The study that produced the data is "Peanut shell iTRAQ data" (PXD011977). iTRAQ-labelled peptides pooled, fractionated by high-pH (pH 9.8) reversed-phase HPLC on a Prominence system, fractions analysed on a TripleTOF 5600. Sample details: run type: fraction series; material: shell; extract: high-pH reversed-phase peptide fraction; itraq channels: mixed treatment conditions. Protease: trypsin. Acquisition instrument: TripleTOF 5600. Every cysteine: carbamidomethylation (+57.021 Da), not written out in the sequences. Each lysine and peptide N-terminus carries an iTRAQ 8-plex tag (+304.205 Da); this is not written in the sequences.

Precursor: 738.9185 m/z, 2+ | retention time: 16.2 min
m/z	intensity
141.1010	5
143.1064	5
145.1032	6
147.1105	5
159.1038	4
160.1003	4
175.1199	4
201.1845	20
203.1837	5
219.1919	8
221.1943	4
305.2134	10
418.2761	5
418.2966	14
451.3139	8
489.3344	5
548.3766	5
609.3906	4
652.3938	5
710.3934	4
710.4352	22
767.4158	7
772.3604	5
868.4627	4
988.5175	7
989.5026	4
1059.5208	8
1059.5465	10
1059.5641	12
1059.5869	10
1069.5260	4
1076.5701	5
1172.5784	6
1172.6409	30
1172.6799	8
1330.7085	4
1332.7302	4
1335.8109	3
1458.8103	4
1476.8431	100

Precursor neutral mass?
Applying (m/z − 1.00728) × 2 yields 1475.822 Da.

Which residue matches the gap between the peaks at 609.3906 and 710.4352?
The gap comes to 101.0446. The residue that fits is threonine (T), residue mass 101.0477.

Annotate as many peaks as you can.
1476.8431 [p] | 710.4352 [y6] | 418.2966 [b1] | 1059.5641 [y9] | 305.2134 [tag ion] | 767.4158 [b4] | 988.5175 [y8] | 489.3344 [b2] | 1076.5701 [b7] | 652.3938 [b3] | 609.3906 [y5] | 175.1199 [y1] | 868.4627 [b5]

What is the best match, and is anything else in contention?
LAYDTHAIIR
Confidence: near certain
Competing matches: none close

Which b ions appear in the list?
b1, b2, b3, b4, b5 and b7.